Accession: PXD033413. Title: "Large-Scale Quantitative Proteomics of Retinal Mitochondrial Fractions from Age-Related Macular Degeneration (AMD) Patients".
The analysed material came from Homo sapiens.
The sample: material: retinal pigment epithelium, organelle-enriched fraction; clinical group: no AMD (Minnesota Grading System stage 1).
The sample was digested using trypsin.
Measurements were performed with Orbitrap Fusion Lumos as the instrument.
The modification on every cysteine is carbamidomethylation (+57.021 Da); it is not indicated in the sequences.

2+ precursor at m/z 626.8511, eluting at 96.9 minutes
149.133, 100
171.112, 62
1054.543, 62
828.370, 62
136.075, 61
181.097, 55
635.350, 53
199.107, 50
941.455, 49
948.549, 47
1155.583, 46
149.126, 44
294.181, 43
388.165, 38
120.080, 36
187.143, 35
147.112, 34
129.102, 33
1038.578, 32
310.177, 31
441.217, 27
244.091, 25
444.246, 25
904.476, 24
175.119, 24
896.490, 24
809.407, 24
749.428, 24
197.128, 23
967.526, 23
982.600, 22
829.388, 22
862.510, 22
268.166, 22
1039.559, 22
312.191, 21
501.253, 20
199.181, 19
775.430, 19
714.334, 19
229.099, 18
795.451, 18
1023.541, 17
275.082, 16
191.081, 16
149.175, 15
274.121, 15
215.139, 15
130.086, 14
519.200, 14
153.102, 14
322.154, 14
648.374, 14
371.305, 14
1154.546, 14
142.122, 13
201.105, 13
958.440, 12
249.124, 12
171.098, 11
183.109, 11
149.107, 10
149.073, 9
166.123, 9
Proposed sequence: LTAATFTVMGLK
Estimated probability: 0.99
Other possibilities: none
Formula: C57H97N13O16S | Calculated monoisotopic mass: 1251.6897 Da | Protein: Peroxisomal membrane protein PMP34 (SLC25A17, O43808) | Position in protein: 291-302 | Taxon: Homo sapiens | Observed mass: 1251.688 Da | Order not fixed by the main ion series: L1-T2, T5-F6, T7-L11
Fragment ions: 120.080 imm. F; 129.102 y1-H2O; 130.086 y1-NH3; 147.112 y1; 187.143 a2; 197.128 b2-H2O; 215.139 b2; 268.166 b3-H2O; 648.374 y6; 896.490 y8; 967.526 y9